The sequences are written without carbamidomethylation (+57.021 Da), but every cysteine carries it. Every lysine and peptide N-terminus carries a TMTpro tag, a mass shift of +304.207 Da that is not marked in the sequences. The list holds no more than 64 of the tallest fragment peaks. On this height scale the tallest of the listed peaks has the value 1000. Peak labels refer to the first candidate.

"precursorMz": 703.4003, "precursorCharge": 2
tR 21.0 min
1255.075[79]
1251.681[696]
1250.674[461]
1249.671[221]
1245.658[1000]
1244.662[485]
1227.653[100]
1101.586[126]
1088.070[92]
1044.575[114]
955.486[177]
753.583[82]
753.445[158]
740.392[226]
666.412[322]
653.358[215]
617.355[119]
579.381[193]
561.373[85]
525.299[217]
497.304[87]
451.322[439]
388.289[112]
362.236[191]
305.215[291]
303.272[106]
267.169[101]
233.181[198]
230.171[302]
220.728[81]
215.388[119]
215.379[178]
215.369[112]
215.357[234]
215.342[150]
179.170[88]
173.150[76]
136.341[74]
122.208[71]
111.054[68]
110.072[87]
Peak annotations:
451.322 y1
579.381 y2
666.412 y3
753.445 y4
1044.575 y6
362.236 b1
525.299 b2
653.358 b3
740.392 b4
955.486 b6
561.373 y2-H2O
497.304 a2
305.215 tag ion
Call: GYQSSQK (very strong)
Formula: C49[13C]14H102N12[15N]4O19; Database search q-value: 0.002; Neutral mass: 1404.786 Da

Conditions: organism=Homo sapiens. Sample details: material: cells; health: childhood B cell precursor acute lymphoblastic leukemia; extract: soluble protein after heat treatment; fraction: 57. Protease: trypsin. Fragment spectra were generated by HCD and measured on Q Exactive HF.